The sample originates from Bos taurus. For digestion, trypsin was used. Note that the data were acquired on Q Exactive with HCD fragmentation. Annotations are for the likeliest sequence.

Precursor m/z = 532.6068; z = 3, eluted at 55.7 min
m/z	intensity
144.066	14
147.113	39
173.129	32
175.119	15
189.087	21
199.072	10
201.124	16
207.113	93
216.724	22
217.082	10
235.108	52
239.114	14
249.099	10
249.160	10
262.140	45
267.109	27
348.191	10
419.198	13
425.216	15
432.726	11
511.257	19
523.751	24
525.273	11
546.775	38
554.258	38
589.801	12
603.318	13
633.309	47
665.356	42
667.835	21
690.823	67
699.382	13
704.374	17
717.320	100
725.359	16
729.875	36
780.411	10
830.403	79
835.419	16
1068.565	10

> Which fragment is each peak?
147.113 is y1 | 239.114 is a2 | 249.099 is b2-H2O | 262.140 is y2 | 267.109 is b2 | 419.198 is b7^2+ | 511.257 is b9^2+ | 546.775 is b10^2+ | 603.318 is b11^2+ | 665.356 is y12^2+ | 667.835 is b12^2+ | 725.359 is b13^2+ | 729.875 is y13^2+

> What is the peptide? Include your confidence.
HEGLERDLAALEDK
Certainty: high
Could also be: none

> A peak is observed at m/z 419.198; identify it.
The m/z 419.198 peak is b7^2+, meaning the first 7 residues (HEGLERD), charge 2+.

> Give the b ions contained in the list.
b2, b7, b9, b10, b11, b12 and b13.

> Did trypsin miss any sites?
Cleavage did not occur after R6; the total is 1.

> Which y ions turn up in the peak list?
y1, y2, y12 and y13.